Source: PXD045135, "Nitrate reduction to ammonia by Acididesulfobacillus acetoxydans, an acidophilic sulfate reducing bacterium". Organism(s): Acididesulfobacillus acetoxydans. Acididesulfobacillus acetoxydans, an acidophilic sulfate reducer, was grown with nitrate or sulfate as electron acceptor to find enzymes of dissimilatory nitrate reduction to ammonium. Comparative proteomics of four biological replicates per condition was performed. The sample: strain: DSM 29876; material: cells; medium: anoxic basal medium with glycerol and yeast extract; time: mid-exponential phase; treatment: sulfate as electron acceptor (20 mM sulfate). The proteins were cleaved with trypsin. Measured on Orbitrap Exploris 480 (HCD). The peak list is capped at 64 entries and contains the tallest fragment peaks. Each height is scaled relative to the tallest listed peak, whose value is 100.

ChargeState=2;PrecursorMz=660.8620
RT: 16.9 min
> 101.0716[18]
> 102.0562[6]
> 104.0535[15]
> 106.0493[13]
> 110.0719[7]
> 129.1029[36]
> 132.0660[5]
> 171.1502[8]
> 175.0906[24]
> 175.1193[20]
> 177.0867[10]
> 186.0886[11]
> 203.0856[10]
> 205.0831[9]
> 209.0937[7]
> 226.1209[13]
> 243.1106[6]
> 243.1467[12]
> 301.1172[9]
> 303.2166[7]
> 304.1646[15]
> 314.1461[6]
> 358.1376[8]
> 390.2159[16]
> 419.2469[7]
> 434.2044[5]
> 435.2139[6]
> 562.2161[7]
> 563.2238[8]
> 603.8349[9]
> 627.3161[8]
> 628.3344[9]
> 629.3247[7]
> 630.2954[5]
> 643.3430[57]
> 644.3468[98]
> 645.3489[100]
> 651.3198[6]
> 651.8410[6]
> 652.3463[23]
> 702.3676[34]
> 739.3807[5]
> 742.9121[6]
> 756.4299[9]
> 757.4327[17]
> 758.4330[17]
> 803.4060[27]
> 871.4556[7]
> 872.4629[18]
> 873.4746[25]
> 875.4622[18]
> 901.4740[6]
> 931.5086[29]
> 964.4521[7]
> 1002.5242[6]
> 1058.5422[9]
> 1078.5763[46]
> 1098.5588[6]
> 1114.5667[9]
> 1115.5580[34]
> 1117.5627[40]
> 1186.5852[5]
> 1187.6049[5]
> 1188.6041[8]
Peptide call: NKFKTPADMLR
Assignment confidence: very strong, 99%
Runners-up: none close
Modifications: none
Elemental formula: C58H97N17O16S
Calculated monoisotopic mass: 1319.7020 Da
Precursor error: +5.6 ppm
Backbone bonds with an ion: 7 of 10
From protein: 2-oxoglutarate synthase subunit KorB (DEACI_2106, A0A8S0W836)
Protein positions: 210-220
Neutral mass: 1319.709 Da
Order taken from the database: P6-D8, M9-L10
Annotated peaks: 104.0535 is Imm-M, 175.1193 is y1, 226.1209 is b2-17, 243.1467 is b2, 390.2159 is b3, 419.2469 is y3, 603.8349 is y10^2+, 652.3463 is prec-17^2+, 702.3676 is y6, 803.4060 is y7, 931.5086 is y8, 1078.5763 is y9